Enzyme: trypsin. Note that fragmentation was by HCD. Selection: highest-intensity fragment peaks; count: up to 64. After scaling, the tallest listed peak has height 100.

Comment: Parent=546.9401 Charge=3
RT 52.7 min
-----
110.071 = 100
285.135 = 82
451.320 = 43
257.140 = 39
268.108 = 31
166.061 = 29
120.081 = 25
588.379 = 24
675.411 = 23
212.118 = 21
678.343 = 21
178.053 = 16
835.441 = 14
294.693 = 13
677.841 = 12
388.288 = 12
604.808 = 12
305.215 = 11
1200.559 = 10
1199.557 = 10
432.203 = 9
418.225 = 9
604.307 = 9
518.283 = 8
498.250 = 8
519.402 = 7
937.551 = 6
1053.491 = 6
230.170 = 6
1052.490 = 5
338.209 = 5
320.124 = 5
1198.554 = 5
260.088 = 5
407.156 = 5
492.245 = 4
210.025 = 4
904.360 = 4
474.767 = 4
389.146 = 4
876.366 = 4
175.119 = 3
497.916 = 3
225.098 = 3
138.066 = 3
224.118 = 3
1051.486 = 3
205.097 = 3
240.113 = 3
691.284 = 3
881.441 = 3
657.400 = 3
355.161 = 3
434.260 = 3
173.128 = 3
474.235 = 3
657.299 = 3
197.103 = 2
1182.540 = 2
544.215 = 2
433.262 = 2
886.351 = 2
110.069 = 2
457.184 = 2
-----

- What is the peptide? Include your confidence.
  1. FHFGDSLC(cam)SHK(tmtpro) (99%)

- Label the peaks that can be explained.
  [(451.32, "y(1)"), (588.38, "y(2)"), (294.69, "y(2)^2+"), (675.41, "y(3)"), (338.21, "y(3)^2+"), (835.44, "y(4)"), (418.23, "y(4)^2+"), (474.77, "y(5)^2+"), (518.28, "y(6)^2+"), (604.31, "y(8)^2+"), (677.84, "y(9)^2+"), (497.92, "y(10)^3+"), (285.14, "b(2)"), (432.20, "b(3)"), (691.28, "b(6)"), (657.40, "y(3)-H2O"), (257.14, "a(2)"), (197.10, "int. SH-CO"), (205.10, "int. FG"), (225.10, "int. SH"), (260.09, "int. GDS"), (320.12, "int. FGD"), (407.16, "int. FGDS"), (457.18, "int. HFGD"), (110.07, "imm. H"), (120.08, "imm. F"), (305.22, "tag ion"), (604.81, "y(8)^2+ iso1")]